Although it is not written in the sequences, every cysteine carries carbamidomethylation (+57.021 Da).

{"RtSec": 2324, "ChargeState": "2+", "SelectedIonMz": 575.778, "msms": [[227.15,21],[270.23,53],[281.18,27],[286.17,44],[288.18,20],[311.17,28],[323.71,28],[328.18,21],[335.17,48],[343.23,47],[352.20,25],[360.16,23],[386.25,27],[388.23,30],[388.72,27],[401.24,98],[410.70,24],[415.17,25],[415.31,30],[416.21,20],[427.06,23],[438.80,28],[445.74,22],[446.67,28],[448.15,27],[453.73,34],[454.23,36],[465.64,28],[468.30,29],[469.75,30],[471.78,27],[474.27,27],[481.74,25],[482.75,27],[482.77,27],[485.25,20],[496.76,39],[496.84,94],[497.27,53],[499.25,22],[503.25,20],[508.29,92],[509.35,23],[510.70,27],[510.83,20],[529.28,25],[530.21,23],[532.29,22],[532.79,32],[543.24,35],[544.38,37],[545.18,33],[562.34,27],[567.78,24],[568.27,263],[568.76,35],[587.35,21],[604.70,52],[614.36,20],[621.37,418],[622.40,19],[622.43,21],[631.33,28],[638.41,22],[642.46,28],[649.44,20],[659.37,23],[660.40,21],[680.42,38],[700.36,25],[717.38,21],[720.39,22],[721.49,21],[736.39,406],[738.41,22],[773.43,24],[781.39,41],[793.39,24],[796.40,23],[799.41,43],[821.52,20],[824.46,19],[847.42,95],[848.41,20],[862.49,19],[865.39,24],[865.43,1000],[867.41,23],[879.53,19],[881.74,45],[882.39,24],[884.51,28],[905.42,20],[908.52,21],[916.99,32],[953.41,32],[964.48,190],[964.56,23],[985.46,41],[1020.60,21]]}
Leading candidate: DAVEDLRWF, 99%
Calculated monoisotopic mass: 1149.5455 Da | Cleavages seen: 6 of 8 | Protein: Protein kinase C and casein kinase substrate in neurons protein 2 (PACSIN2, Q9UNF0) | Observed mass: 1149.541 Da
What each peak is:
y4^2: 311.17
b4: 415.17
y7^2: 482.75
b5: 530.21
y4: 621.37
y5: 736.39
b7-H2O: 781.39
b7: 799.41
y6-H2O: 847.42
y6-NH3: 848.41
y6: 865.43
y7: 964.48
b8: 985.46

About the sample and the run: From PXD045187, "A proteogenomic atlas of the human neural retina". The sample is from Homo sapiens. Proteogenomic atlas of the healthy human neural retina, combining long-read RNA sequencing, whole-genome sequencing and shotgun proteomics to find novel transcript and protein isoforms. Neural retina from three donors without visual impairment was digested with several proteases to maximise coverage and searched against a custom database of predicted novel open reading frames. Proteins were digested with chymotrypsin. The spectra were recorded on timsTOF Pro 2.